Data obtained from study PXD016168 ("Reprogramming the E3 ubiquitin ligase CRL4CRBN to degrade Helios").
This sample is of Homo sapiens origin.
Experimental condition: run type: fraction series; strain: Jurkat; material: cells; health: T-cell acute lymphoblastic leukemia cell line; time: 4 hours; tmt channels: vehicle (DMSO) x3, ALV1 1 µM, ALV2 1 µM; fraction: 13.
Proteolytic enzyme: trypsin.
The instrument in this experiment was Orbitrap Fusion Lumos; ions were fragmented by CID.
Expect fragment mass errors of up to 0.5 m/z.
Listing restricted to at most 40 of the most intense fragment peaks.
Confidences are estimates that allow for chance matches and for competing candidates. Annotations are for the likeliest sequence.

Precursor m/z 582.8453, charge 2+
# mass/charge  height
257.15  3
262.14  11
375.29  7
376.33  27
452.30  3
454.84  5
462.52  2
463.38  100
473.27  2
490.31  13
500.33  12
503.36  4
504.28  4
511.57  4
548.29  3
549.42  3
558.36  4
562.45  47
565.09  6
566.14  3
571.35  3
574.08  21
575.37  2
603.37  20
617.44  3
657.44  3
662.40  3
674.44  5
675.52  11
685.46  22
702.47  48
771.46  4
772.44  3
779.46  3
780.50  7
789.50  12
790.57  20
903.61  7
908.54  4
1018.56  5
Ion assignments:
ion	m/z
y1	376.33
y2	463.38
y3	562.45
y4	675.52
y5	790.57
y6	903.61
b2	262.14
b3	375.29
b4	490.31
b5	603.37
b6	702.47
b7	789.50
y4-H2O	657.44
y7-H2O^2	500.33
b4-NH3	473.27
b6-NH3	685.46
b7-H2O	771.46
a5	575.37
a6	674.44
p-H2O^2	574.08
Peptide call: FNIDLVSK[+229.1629] [99%]
Elemental formula: C51[13C]4H90N11[15N]O15; Calculated monoisotopic mass: 1163.6753 Da; Precursor error: +0.6 ppm; Residues whose order the peaks leave open: F1-N2